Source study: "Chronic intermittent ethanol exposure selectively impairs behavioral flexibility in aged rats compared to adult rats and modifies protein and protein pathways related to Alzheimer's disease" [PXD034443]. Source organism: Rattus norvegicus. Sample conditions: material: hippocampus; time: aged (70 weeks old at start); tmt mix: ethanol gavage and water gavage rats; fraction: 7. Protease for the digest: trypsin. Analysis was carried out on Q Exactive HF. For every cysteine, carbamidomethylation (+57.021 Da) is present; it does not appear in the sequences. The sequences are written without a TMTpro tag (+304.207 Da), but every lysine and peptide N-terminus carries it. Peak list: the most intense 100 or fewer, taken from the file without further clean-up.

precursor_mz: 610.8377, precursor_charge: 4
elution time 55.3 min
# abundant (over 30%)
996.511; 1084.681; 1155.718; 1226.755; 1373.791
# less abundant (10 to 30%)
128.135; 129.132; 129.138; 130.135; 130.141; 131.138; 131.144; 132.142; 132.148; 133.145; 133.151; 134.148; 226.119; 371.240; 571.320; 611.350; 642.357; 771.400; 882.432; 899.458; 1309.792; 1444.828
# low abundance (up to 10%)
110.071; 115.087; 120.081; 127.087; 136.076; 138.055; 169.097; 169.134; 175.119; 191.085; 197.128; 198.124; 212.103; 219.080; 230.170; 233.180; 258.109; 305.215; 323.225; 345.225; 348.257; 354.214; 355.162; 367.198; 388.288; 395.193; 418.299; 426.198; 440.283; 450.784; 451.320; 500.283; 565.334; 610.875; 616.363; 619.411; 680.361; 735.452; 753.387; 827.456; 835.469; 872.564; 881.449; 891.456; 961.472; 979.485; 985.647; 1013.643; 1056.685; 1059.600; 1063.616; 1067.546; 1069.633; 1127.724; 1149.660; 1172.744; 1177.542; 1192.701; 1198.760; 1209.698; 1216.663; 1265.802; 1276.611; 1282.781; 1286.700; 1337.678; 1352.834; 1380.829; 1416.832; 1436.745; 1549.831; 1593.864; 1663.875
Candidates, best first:
#1 VRPGSVLAAAM(ox)APQEAAEPVR (prob. 99%)
Error: -0.5 ppm; Share of listed intensity explained: 81%; Backbone bonds with an ion: 14 of 20; Species: Rattus norvegicus; Measured neutral mass: 2439.322 Da; Stretches of unproven order: V1-V6, P19-V20
Interpreted peaks: 128.135 tag reporter; 129.132 tag reporter; 129.138 tag reporter; 130.135 tag reporter; 130.141 tag reporter; 131.138 tag reporter; 131.144 tag reporter; 132.142 tag reporter; 132.148 tag reporter; 133.145 tag reporter; 133.151 tag reporter; 134.148 tag reporter; 169.097 int AP; 169.134 int PV-CO; 175.119 y(1); 191.085 int AM(ox)-CO; 197.128 int PV; 198.124 int PQ-CO; 219.080 int AM(ox); 226.119 int PQ; 258.109 int QE; 305.215 tag ion; 354.214 y(3)-NH3; 355.162 int PQE; 371.240 y(3); 426.198 int APQE; 450.784 b(6)²⁺; 500.283 y(4); 571.320 y(5); 642.357 y(6); 753.387 y(7)-H2O; 771.400 y(7); 835.469 b(14)²⁺; 881.449 y(8)-H2O; 882.432 y(8)-NH3; 899.458 y(8); 979.485 y(9)-NH3; 985.647 a(7); 996.511 y(9); 1013.643 b(7); 1056.685 a(8); 1067.546 y(10); 1084.681 b(8); 1127.724 a(9); 1155.718 b(9); 1198.760 a(10); 1226.755 b(10); 1309.792 b(11)-CH4SO; 1373.791 b(11); 1380.829 b(12)-CH4SO; 1416.832 a(12); 1444.828 b(12)